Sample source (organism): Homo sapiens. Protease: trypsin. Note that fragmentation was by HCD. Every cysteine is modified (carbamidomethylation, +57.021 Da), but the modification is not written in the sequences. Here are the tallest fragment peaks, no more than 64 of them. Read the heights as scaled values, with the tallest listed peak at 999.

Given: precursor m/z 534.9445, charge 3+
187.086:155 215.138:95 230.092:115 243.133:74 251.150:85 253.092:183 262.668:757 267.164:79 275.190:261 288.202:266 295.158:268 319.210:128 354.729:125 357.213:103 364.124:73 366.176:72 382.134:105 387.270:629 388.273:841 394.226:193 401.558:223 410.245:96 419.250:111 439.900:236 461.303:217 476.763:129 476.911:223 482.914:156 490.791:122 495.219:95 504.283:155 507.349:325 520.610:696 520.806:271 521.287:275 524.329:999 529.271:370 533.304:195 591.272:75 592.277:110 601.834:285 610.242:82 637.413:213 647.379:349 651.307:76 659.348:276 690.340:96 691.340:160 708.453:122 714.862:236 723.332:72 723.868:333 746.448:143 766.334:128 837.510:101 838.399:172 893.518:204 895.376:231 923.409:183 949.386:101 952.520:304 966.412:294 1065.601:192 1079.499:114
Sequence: [+43.0058]-IEDHLDEAIHVLR
P(correct): 99%
PTMs: carbamylation on the N-terminus
Chemical formula: C69H111N21O23
Calculated monoisotopic mass: 1601.8162 Da
Precursor mass error: -2.8 ppm
Species: Homo sapiens
Annotation: 251.150 is int. HL; 253.092 is int. DH; 262.668 is y4^2+; 288.202 is y2; 319.210 is y5^2+; 354.729 is y6^2+; 364.124 is int. EDH-18; 366.176 is int. DHL; 382.134 is int. EDH; 387.270 is y3; 401.558 is y10^3+; 410.245 is y7-18^2+; 419.250 is y7^2+; 439.900 is y11^3+; 476.763 is y8^2+; 482.914 is y12^3+; 495.219 is int. EDHL; 524.329 is y4; 529.271 is prec-17^3+; 533.304 is y9^2+; 601.834 is y10^2+; 637.413 is y5; 651.307 is b5; 659.348 is y11^2+; 708.453 is y6; 714.862 is b12^2+; 723.868 is y12^2+; 766.334 is b6; 895.376 is b7; 952.520 is y8; 966.412 is b8; 1065.601 is y9; 1079.499 is b9